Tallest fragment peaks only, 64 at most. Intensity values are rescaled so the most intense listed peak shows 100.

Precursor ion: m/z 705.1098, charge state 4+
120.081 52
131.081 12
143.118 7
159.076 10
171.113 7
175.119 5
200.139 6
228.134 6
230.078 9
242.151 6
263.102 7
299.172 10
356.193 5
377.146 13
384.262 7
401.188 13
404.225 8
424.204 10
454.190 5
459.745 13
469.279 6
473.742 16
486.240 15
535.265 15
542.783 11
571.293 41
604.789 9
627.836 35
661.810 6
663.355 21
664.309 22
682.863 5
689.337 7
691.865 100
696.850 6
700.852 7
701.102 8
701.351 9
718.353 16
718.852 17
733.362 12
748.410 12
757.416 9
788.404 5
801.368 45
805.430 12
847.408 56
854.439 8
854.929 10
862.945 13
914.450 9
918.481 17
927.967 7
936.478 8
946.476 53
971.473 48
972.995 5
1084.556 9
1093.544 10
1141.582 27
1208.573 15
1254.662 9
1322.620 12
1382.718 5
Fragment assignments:
- 175.119: y1 +R
- 404.225: y4 +GTA
- 535.265: y5 +M
- 664.309: y6 +E
- 801.368: y7 +H
- 401.188: y7^2+
- 914.450: y8 +I
- 971.473: y9 +G
- 486.240: y9^2+
- 1084.556: y10 +L
- 542.783: y10^2+
- 1141.582: y11 +G
- 571.293: y11^2+
- 1254.662: y12 +L
- 627.836: y12^2+
- 663.355: y13^2+ +A
- 1382.718: y14 +G
- 691.865: y14^2+
- 748.410: y15^2+ +L
- 805.430: y16^2+ +N
- 862.945: y17^2+ +D
- 936.478: y18^2+ +F
- 159.076: b2 +SA
- 733.362: b7
- 847.408: b8 +N
- 424.204: b8^2+
- 946.476: b9 +V
- 473.742: b9^2+
- 1093.544: b10 +F
- 1208.573: b11 +D
- 604.789: b11^2+
- 1322.620: b12 +N
- 661.810: b12^2+
- 718.353: b13^2+ +L
- 682.863: y14-H2O^2+
- 927.967: y18-NH3^2+
- 131.081: a2
- 918.481: a9
- 700.852: prec-NH3^4+
- 143.118: int(LG-CO)
- 171.113: int(LG)
- 200.139: int(NL-CO)
- 228.134: int(NL)
- 230.078: int(DN)
- 242.151: int(LGA)
- 263.102: int(FD)
- 299.172: int(GALG)
- 356.193: int(NLGA)
- 377.146: int(FDN)
- 120.081: immonium F
- 701.102: prec-NH3^4+ 13C
- 701.351: prec-NH3^4+ 13C2
- 718.852: b13^2+ 13C
Call: SAGFRDVNVFDNLGALGLGIHEMGTAR (99%)
Modifications: none | Formula: C122H193N37O38S | Mass error: +2.6 ppm | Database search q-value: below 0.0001 | Neutral mass: 2816.410 Da | Stretches of unproven order: S1-A2, G3-V7, G24-A26

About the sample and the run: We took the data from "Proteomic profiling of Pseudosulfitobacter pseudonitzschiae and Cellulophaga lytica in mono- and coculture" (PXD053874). Organisms in this study: Cellulophaga lytica and Pseudosulfitobacter pseudonitzschiae. Sample conditions: material: cells from agar colonies; medium: RMAR agar (1.2% agar). Protease used: trypsin. Run on Orbitrap Exploris 480, fragmented with HCD.